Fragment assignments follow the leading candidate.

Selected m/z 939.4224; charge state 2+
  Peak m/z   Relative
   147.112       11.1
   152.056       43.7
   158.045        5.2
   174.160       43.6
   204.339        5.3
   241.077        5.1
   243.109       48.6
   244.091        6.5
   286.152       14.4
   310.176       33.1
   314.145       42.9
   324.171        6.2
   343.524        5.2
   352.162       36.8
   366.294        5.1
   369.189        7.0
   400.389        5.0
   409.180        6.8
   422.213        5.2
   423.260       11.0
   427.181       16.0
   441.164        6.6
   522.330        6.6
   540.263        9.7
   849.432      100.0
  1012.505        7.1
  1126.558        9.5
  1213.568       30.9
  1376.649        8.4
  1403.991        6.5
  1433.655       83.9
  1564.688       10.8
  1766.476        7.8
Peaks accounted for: 147.11: y1+; 310.18: y2+; 423.26: y3+; 522.33: y4+; 849.43: y7+; 1012.51: y8+; 1213.57: y10+; 1376.65: y11+; 1433.66: y12+; 1564.69: y13+; 243.11: b3+; 314.15: b4+; 427.18: b5-H2O+; 286.15: a4+; 540.26: internal PDN[Deamidated]VI
Suggested sequence: GANAMGYSNYPDN[Deamidated]VIYK
How sure: 95%
Molecular formula: C83H120N20O28S; Calculated monoisotopic mass: 1876.8302 Da; Precursor error: +0.0 ppm; Intensity explained: 67%; Bonds covered: 11 of 16; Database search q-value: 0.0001; Species: Caenorhabditis elegans; Observed mass: 1876.830 Da; Order not fixed by the main ion series: G1-N3, S8-N9, P11-N13

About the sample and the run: Derived from Caenorhabditis elegans. The protein sample was treated with trypsin for digestion. Data were collected on Q Exactive. Note that fragments of known charge are reported as if singly charged.